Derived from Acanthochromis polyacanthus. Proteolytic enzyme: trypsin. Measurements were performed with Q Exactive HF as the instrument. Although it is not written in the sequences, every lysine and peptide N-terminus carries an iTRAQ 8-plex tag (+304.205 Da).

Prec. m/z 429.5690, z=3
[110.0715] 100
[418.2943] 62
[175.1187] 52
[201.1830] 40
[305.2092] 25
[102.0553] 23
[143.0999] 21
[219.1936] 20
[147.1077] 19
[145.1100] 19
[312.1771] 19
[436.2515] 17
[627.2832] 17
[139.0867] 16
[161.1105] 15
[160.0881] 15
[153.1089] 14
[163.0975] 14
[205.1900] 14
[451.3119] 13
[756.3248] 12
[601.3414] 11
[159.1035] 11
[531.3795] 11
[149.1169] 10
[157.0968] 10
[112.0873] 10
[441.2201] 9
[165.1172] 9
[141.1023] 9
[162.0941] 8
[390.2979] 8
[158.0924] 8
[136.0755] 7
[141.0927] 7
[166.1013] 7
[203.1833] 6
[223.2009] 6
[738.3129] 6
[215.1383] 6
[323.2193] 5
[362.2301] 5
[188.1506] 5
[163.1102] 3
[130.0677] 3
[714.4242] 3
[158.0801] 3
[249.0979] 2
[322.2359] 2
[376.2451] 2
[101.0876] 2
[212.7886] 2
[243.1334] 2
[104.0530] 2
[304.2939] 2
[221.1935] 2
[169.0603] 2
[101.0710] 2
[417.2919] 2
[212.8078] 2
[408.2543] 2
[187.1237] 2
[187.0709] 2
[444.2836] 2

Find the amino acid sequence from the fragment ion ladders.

Precursor neutral mass is 1285.685 Da (m/z 429.5690, charge state 3+).

y ions: C-terminus first, starting mass water plus a proton (19.018):
y1 175.1187: +156.1009 = R
y2 312.1771: +137.0584 = H
y3 441.2201: +129.0430 = E
y? 627.2832: +186.0631 = a gap, perhaps W, or A + D, or E + G
y? 756.3248: +129.0416 = E
Taking the last y ion from MH+ leaves 530.37 = possibly L/I + L/I, after taking off the terminal +304.21

Series: b; read from: N-terminus; start: a proton (1.007):
b1 418.2943: +417.2870 = L/I with the terminal +304.21
b2 531.3795: +113.0852 = L/I

Reading, N- to C-terminus: LLE{186.0631}EHR (unresolved stretches are given as masses). Each L may be isoleucine.

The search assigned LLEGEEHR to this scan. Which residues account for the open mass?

GE weighs 186.064, for the gap of 186.0631.
The whole peptide comes to 1285.693 Da, against 1285.685 measured.

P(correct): 99%
Ions assigned: 175.1187 y1 | 312.1771 y2 | 441.2201 y3 | 627.2832 y5 | 756.3248 y6 | 418.2943 b1 | 531.3795 b2 | 158.0924 y1-NH3 | 738.3129 y6-H2O | 390.2979 a1 | 102.0553 imm. E | 110.0715 imm. H | 112.0873 imm. R-NH3 | 305.2092 intact tag